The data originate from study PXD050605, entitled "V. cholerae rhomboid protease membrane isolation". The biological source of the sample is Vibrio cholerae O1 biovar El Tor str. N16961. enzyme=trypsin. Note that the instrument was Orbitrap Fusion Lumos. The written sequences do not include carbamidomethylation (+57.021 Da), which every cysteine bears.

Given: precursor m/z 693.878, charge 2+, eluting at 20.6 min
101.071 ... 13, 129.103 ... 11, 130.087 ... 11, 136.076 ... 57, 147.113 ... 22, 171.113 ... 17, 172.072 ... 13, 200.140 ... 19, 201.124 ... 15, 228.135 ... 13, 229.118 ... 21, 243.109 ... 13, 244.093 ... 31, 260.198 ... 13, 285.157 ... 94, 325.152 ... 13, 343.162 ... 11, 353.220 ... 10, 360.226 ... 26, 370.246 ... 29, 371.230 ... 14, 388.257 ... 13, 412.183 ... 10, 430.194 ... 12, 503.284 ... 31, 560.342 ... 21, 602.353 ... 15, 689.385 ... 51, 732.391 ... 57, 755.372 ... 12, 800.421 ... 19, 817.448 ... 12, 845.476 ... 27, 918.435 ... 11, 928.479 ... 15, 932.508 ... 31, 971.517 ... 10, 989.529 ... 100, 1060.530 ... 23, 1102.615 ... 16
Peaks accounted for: y1-18 (129.103), y1-17 (130.087), y1 (147.113), b2 (171.113), int(GN) (172.072), int(NL-28) (200.140), int(SL) (201.124), int(NL) (228.135), b3 (285.157), y3 (360.226), int(LGSL) (371.230), int(DTVN) (430.194), y5 (560.342), y7 (732.391), y8 (845.476), b10 (928.479), y9 (932.508), y10-18 (971.517), y10 (989.529), y11 (1102.615)
Suggested sequence: IGNLGSLGDTVNVK, probable, 90%
Modifications: none
Explained intensity: 57%
Species: Vibrio cholerae
Measured neutral mass: 1385.741 Da
Residues whose order the peaks leave open: I1-G2, G8-D9, N12-V13
Probably co-isolated: IDINQGNYVDQQSVDQLK (3+), giving b2 (229.118), y2 (260.198), y3 (388.257), y4 (503.284), y5 (602.353), y6 (689.385), b7 (755.372), y7 (817.448), b8 (918.435), y9 (1060.530)